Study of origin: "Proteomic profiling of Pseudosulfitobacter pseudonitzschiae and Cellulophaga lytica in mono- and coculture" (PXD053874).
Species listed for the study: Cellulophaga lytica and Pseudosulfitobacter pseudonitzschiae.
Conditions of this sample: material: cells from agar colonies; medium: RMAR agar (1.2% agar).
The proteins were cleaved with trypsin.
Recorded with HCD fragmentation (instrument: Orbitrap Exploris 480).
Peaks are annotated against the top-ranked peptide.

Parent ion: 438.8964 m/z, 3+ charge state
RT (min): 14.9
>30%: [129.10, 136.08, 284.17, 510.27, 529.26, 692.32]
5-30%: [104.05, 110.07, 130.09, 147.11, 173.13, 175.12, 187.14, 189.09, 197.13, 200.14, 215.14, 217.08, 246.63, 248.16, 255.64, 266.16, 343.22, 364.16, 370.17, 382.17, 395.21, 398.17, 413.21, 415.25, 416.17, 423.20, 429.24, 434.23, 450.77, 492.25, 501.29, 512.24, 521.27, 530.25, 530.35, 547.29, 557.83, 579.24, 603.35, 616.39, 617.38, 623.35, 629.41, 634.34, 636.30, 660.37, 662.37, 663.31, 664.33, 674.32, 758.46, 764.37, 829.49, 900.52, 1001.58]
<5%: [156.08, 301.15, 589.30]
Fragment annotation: 110.07 -> imm. H | 129.10 -> y1-H2O+ | 130.09 -> y1-NH3+ | 136.08 -> imm. Y | 147.11 -> y1+ | 246.63 -> y4-H2O++ | 255.64 -> y4++ | 266.16 -> y2-H2O+ | 284.17 -> y2+ | 301.15 -> b3+ | 364.16 -> internal-PEH | 395.21 -> y3-H2O+ | 398.17 -> b4-H2O+ | 413.21 -> y3+ | 492.25 -> y4-H2O+ | 510.27 -> y4+ | 512.24 -> b5-NH3+ | 529.26 -> b5+ | 623.35 -> y5+ | 664.33 -> a6+ | 674.32 -> b6-H2O+ | 692.32 -> b6+
Best hit: KGDDIYIPEHK
Probability: 99%
Modifications: none
Molecular formula: C59H91N15O19
Mass error: +4.4 ppm
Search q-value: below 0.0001
Protein: UDP-N-acetylglucosamine 1-carboxyvinyltransferase (murA, F0REH6)
Location: 283-293
Taxon: Cellulophaga lytica
Precursor neutral mass: 1313.667 Da
Probably mixed in: AKITAAEVNKLR, 3+, precursor 438.60. Ions: 175.12 -> y1+ | 200.14 -> b2+ | 629.41 -> y5+ | 758.46 -> y6+ | 829.49 -> y7+ | 900.52 -> y8+